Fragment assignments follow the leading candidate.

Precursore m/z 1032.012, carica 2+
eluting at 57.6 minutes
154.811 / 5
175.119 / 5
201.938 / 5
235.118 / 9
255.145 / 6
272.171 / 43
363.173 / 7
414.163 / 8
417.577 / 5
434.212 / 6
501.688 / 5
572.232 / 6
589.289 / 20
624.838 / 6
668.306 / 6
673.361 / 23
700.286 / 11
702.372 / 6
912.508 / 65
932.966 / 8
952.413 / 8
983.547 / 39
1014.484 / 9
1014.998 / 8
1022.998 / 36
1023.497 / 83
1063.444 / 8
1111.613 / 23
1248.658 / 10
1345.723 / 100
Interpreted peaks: 175.12: y1 | 272.17: y2 | 589.29: y5 | 702.37: y6 | 912.51: y8 | 983.55: y9 | 1111.61: y10 | 1248.66: y11 | 624.84: y11(2+) | 1345.72: y12 | 673.36: y12(2+) | 952.41: b10 | 255.15: y2-17 | 414.16: b5-17 | 572.23: b7-17 | 700.29: b8-18 | 1063.44: b11-17 | 1023.00: parent-18(2+) | 1023.50: parent-17(2+) | 235.12: int PH | 363.17: int PHQ | 434.21: int PHQA
Interpretation: QASGSSAEPHQAPLLSTEPR (prob. 0.90)
Modifications: none
Formula: C86H139N27O32
Explained intensity: 91%
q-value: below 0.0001
From protein: LIM domain only 7 (Lmo7, A0AAQ4VMW3)
Position in protein: 829-848
Observed mass: 2062.009 Da
Residues the ladder does not order: Q1-E8, P13-L14, S16-E18

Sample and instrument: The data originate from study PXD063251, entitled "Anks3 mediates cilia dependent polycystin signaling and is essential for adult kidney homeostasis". The sample is from Mus musculus. Conditions of this sample: strain: Pkd1 flox/flox; Pax8rtTA; TetOCre; material: primary kidney cell culture; extract: anti-Anks3 immunoprecipitate, 75 kDa gel band. The digestion used trypsin. The instrument used was Q Exactive Plus.